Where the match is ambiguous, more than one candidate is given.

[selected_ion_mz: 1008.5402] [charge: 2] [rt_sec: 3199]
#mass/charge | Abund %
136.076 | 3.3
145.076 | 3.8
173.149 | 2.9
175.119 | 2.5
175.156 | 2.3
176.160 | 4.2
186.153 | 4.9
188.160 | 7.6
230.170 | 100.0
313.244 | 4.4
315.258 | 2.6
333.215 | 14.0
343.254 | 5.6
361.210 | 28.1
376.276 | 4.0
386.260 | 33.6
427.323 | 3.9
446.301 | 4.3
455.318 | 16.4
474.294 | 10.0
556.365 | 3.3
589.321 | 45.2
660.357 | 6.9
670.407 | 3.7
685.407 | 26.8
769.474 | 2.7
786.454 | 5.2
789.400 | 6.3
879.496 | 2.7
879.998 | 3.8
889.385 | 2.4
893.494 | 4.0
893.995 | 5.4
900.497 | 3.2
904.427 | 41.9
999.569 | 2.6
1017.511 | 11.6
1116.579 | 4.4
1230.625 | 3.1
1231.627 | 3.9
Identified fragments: y4 (685.407) | y5 +T (786.454) | y6 +N (900.497) | y7 +V (999.569) | b1 +[TMT6plex]-M (361.210) | b2 +L (474.294) | b3 +D (589.321) | b4 +A (660.357) | b5 +E (789.400) | b6 +D (904.427) | b7 +I (1017.511) | b8 +V (1116.579) | b9 +N (1230.625) | b12++ +TPK[TMT6plex] (893.494) | a1 (333.215) | a2 (446.301) | int. PK[TMT6plex]-CO (427.323) | int. PK[TMT6plex] (455.318) | int. TPK[TMT6plex] (556.365) | int. NTPK[TMT6plex] (670.407) | intact tag (230.170) | b12++ isotope (893.995) | b9 isotope (1231.627)
Sequence: [TMT6plex]-MLDAEDIVNTPK[TMT6plex]PD
Match confidence: 0.99
Alternatives: -
Mods: a TMT 6/10/11-plex tag on the N-terminus and a TMT 6/10/11-plex tag on K12 | Mass error: +0.4 ppm | Explained intensity: 79% | Backbone bonds with an ion: 11 of 13 | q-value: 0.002 | Order not shown by the fragments: P11-K12, P13-D14

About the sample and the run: Sample origin: Mus musculus. Sample conditions: strain: C57BL/6 background; material: tibialis anterior muscle; health: mixed: healthy and Duchenne muscular dystrophy models; time: 16 weeks of age; multiplexed genotypes: wild type, mdx, mdx52 (3 mice each); fraction: IEF fraction 10. Peptides were produced with trypsin as the protease. Which instrument and fragmentation? Q Exactive and HCD.